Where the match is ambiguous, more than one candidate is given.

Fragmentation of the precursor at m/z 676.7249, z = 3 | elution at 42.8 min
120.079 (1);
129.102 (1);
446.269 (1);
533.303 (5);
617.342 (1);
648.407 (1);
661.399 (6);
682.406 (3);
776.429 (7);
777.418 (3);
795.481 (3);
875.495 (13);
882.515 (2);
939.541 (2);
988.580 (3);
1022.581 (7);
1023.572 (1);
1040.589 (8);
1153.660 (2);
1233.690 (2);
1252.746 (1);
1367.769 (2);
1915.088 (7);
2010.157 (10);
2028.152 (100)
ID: APRPIFISGTIVDKSGRTL, probability 0.99
PTMs: none
Chemical formula: C91H154N26O26
Monoisotopic mass: 2027.1528 Da
Precursor error: +0.1 ppm
Source protein: Methionine synthase (MTR, Q99707)
Observed mass: 2027.153 Da
Order not fixed by the main ion series: A1-F6, G16-L19
Peak labels: 446.269 = y4+, 533.303 = y5+, 661.399 = y6+, 776.429 = y7+, 875.495 = y8+, 988.580 = y9+, 1233.690 = y12+, 617.342 = y12++, 682.406 = b6+, 795.481 = b7+, 882.515 = b8+, 939.541 = b9+, 1040.589 = b10+, 1153.660 = b11+, 1252.746 = b12+, 1367.769 = b13+, 1022.581 = b10-H2O+, 1023.572 = b10-NH3+, 2028.152 = precursor+, 120.079 = immonium F

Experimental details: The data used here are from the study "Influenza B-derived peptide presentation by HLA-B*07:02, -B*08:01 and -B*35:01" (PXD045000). Organism(s): Homo sapiens. The analysis was done without digesting the sample with a protease. Instrument = Q Exactive.